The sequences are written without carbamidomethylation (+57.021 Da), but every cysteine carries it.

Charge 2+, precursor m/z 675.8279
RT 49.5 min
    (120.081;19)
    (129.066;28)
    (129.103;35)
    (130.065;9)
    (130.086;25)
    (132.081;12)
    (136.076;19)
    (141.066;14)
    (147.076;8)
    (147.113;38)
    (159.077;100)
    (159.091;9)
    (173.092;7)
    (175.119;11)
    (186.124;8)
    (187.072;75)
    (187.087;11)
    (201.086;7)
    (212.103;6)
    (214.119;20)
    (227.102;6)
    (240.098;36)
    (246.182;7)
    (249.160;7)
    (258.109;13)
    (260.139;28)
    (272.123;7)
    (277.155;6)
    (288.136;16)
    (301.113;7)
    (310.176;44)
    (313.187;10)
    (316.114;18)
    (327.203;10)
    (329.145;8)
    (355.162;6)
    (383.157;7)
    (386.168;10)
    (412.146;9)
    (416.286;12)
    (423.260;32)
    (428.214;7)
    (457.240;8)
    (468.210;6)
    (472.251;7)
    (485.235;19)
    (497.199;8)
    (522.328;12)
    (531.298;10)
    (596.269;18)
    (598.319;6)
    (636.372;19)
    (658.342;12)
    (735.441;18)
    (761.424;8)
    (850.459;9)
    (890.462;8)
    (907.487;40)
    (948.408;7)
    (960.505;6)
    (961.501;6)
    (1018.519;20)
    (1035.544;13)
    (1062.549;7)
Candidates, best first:
* DAEQGDVNVIYK (confident, 99%)
Modifications: none
Calculated mass: 1349.6463 Da
Error: -3.7 ppm
Matched intensity: 66%
Assigned peaks: {"a2": 159.077, "b2": 187.072, "y2": 310.176, "y8": 907.487, "y1": 147.113, "int(EQ-H2O)": 240.098, "y1-H2O": 129.103, "y3": 423.260, "y1-NH3": 130.086, "int(VN)": 214.119, "y9-NH3": 1018.519, "y5": 636.372, "imm. Y": 136.076, "b3": 316.114, "y6": 735.441, "int(EQ)": 258.109, "y9": 1035.544, "y4": 522.328, "int(AEQG)": 386.168, "int(NVI)": 327.203, "int(VNV)": 313.187, "y7": 850.459, "int(AEQ)": 329.145, "int(VN-CO)": 186.124, "y8-NH3": 890.462, "int(AE)": 201.086, "int(AE-CO)": 173.092, "int(QGD)": 301.113, "int(GDV)": 272.123, "int(DVNV)": 428.214, "int(IY-CO)": 249.160, "int(IY)": 277.155}

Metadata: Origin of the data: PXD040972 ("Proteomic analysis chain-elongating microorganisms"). A chain-elongating enrichment culture dominated by Clostridium kluyveri was grown in batch bioreactors with ethanol as the only substrate (or with added acetate or butyrate) to test whether the catabolic stoichiometry shifts, for example to direct ethanol-to-hexanoate conversion. Whole-cell shotgun proteomics compared biomass from the inoculum with samples taken at the start of later metabolic phases of the ethanol-only batch, each injected in technical replicate. Experimental condition: organism: Clostridium kluyveri-dominated enrichment culture; material: cell pellet; medium: mineral medium. The digest was prepared with trypsin. Which instrument and fragmentation? Q Exactive and HCD.